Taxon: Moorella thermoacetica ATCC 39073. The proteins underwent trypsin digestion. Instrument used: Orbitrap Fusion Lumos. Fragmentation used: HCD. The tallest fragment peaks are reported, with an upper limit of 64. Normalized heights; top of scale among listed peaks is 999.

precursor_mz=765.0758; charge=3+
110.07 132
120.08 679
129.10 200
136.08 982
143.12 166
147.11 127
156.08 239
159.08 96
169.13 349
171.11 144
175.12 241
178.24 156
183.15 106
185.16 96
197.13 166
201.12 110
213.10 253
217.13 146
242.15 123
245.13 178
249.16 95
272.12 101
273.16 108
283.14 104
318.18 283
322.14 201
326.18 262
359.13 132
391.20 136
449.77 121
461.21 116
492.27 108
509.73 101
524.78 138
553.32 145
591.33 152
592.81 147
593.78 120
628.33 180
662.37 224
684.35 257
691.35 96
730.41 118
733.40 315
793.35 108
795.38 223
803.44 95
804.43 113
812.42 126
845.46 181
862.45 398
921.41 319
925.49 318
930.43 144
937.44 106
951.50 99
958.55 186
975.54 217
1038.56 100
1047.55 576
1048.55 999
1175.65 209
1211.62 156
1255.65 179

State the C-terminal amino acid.
It is histidine (H).

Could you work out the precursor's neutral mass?
2292.206 Da, from (m/z − 1.00728) × 3.

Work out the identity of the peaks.
mz,ion
110.07,Imm-H
120.08,Imm-F
156.08,y1
213.10,y2
217.13,a2
245.13,b2
326.18,y3
553.32,y5
592.81,b10++
628.33,b11++
684.35,y6
730.41,b6
795.38,y7-NH3
812.42,y7
862.45,b15-NH3++
925.49,y8
1255.65,b11

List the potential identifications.
#1 FPIKPM(ox)PVEEAILQMNLLGH, probability 0.99

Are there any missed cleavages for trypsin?
Missed sites: 0.